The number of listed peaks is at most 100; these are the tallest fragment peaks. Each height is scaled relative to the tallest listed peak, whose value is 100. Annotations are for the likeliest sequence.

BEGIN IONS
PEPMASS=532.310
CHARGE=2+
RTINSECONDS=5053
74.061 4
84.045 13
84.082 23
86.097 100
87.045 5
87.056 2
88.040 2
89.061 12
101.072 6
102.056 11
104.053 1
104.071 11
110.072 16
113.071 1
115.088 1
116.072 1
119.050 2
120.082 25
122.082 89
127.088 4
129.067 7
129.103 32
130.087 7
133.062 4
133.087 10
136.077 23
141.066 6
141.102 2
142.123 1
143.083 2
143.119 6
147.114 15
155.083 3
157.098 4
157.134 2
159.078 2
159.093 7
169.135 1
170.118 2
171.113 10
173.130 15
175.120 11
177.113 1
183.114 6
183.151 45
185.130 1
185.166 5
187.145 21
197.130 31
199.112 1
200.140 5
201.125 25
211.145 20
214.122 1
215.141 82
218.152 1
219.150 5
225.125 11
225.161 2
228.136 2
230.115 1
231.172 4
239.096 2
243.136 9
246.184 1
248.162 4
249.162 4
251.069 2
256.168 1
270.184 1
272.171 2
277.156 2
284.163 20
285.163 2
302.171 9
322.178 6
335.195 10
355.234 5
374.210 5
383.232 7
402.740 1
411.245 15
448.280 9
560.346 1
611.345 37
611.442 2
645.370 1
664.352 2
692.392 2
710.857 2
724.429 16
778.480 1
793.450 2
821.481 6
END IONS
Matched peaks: y1 147.11 | y2 248.16 | y3 335.20 | y4 448.28 | y5 611.35 | y6 724.43 | y7 821.48 | y7²⁺ 411.25 | b2 243.14 | y1-H2O 129.10 | y1-NH3 130.09 | b2-H2O 225.13 | b3-H2O 322.18 | a1 102.06 | a2 215.14 | LST-H2O internal 284.16 | LST internal 302.17 | PLY internal 374.21 | immonium T 74.06 | immonium E-H2O 84.05 | immonium K-NH3 84.08 | immonium L/I 86.10 | immonium Y 136.08
Assignment: ELPLYLSTK
ID confidence: 99%
Mods: none
Elemental formula: C50H82N10O15
Share of listed intensity explained: 49%
Backbone bonds with an ion: 7 of 8
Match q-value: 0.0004
Organism: Ixodes scapularis
Precursor neutral mass: 1062.605 Da
Order taken from the database: E1-L2

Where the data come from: The study's record names Ixodes scapularis and Oryctolagus cuniculus. The study identifies proteins forming the inner core layer of Ixodes scapularis attachment cement, aiming to find targets whose disruption would prevent tick feeding. Cement was isolated by laser-capture microdissection from cryosections of rabbit skin biopsies at sites where adult female ticks had been attached for 6 h or 24 h, and proteins were identified by LC-MS/MS, with unfed tick mouthparts used for comparison. The sample: extract: urea protein extract, trypsin digest. Cleavage enzyme: trypsin. For these measurements the instrument was Q Exactive HF.